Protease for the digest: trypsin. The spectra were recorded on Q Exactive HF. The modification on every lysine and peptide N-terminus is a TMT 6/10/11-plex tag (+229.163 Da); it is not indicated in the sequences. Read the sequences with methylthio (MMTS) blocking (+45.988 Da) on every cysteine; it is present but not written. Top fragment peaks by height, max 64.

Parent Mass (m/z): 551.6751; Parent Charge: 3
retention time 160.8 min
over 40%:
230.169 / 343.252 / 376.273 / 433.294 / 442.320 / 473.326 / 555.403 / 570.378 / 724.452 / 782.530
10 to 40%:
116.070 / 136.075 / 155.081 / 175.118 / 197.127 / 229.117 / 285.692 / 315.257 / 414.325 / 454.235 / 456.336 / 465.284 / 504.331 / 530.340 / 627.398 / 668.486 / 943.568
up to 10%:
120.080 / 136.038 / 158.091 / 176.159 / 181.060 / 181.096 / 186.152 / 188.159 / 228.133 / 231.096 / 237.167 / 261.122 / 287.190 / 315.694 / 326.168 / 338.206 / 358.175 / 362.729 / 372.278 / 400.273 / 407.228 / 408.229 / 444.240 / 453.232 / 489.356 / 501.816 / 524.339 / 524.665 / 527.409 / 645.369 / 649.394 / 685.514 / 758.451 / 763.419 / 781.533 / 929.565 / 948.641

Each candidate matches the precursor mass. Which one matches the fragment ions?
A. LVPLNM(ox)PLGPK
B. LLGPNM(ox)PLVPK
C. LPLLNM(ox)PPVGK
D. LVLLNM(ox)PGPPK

D, sequence LVLLNM(ox)PGPPK.

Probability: 99%
Assigned peaks:
internal-PG	155.081
internal-LN	228.133
cleaved tag	230.169
y2^2	237.167
y3^2	285.692
a1	315.257
b1	343.252
y5^2	362.729
y1	376.273
a2	414.325
b2	442.320
y2	473.326
a3	527.409
prec-CH4SO^3	530.340
b3	555.403
y3	570.378
y4	627.398
b4	668.486
y5	724.452
b5	782.530
b6	929.565